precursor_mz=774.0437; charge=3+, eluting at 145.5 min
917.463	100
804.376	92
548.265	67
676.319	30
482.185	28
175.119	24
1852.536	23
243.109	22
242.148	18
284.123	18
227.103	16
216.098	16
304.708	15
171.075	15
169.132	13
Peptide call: QSPADMTAFVQNLLQQMQNR, probable
Mods: none
Share of listed intensity explained: 83%
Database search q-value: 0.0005
Precursor neutral mass: 2319.109 Da
Marked peaks:
| m/z | ion |
|---|---|
| 917.463 | y7 |
| 804.376 | y6 |
| 548.265 | y4 |
| 676.319 | y5 |
| 482.185 | b5-NH3 |
| 175.119 | y1 |
| 243.109 | int(QN) |
| 242.148 | int(LQ) |
| 284.123 | int(PAD) |
| 216.098 | b2 |

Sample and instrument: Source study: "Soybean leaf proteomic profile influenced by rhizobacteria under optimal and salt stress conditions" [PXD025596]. The sample is from Glycine max. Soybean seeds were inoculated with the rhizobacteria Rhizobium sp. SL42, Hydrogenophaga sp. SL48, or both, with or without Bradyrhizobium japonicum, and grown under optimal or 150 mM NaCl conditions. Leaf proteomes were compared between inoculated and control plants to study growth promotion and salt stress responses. Conditions of this sample: material: leaf; setting: growth chamber, vermiculite; time: 28 days after planting. The sample was digested using trypsin. These spectra were measured on Q Exactive HF.